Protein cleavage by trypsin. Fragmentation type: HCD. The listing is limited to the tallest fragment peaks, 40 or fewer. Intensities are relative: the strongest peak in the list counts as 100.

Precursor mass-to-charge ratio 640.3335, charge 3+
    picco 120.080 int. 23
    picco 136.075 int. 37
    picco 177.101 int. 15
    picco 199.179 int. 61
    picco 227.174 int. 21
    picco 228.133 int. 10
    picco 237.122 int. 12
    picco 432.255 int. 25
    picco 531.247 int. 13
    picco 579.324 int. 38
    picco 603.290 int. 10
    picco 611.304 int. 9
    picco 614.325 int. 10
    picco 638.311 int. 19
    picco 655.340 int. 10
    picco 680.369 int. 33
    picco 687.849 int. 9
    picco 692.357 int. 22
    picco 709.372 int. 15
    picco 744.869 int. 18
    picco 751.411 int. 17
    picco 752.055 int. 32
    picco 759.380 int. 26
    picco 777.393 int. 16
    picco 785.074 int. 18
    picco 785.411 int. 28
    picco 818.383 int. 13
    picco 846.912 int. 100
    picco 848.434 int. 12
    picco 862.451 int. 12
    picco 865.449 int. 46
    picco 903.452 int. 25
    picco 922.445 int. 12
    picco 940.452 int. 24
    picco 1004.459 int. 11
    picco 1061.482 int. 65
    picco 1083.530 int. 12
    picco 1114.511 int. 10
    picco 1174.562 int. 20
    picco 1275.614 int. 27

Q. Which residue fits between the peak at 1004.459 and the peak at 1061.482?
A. Between the peaks lies a gap of 57.023, matching glycine (G), for which the residue mass is 57.021.

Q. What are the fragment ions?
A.
y5+	603.290
y7+ +GV	759.380
y10+ +GGM	1004.459
y11+ +G	1061.482
y11++	531.247
y12+ +I	1174.562
y13+ +T	1275.614
y13++	638.311
y14++ +V	687.849
y15++ +N	744.869
y17++ +GF	846.912
y18++ +L	903.452
b2+ +LL	227.174
a2+	199.179
internal IGG	228.133
Imm-F	120.080

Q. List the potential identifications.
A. LLGFNVTIGGGMGVTHSMK [99%]
Probably co-isolated: QTPHLAQYLNATFGLSR (3+, m/z 639.67): y4+ 432.255, y5+ 579.324, y6+ 680.369, y7+ 751.411, y8+ 865.449